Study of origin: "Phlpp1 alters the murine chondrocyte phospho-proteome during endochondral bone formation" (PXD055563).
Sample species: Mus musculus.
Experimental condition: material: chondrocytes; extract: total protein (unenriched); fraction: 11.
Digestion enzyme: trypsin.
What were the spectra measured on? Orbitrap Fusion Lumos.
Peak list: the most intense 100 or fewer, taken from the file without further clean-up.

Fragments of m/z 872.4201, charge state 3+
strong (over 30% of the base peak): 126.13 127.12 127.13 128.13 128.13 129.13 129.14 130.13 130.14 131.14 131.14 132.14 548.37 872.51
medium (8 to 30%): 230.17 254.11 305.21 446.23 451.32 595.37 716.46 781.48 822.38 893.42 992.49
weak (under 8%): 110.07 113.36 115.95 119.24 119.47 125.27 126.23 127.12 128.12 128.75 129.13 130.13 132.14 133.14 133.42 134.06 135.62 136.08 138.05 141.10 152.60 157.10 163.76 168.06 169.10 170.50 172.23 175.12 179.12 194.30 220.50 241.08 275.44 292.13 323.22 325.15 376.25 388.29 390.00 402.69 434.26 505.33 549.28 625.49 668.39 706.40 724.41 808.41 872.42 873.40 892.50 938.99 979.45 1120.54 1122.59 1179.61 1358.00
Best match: (tmtpro)-EN(deam)GTDAVQEEEESPAEGSK(tmtpro)
Assignment confidence: 0.99
Mods: a TMTpro tag on the N-terminus, deamidation on N2 and a TMTpro tag on K19 | Theoretical neutral mass: 2614.2379 Da | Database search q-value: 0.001 | From protein: Hypoxia up-regulated protein 1 (Hyou1, Q9JKR6) | Protein positions: 595-613 | Species: Mus musculus | Observed mass: 2614.238 Da | Order taken from the database: G3-D5, E9-S13, P14-A15, G17-S18
Identified fragments: reporter 126.13, reporter 127.12, reporter 127.12, reporter 127.13, reporter 128.12, reporter 128.13, reporter 128.13, reporter 129.13, reporter 129.13, reporter 129.14, reporter 130.13, reporter 130.13, reporter 130.14, reporter 131.14, reporter 131.14, reporter 132.14, reporter 132.14, reporter 133.14, intact tag 305.21, b_1 434.26, y_1 451.32, b_2 549.28, y_3 595.37, y_4-H2O 706.40, y_4 724.41, b_5 822.38, precursor+++ 872.42, y_6 892.50, b_6 893.42, b_7 992.49, b_8 1120.54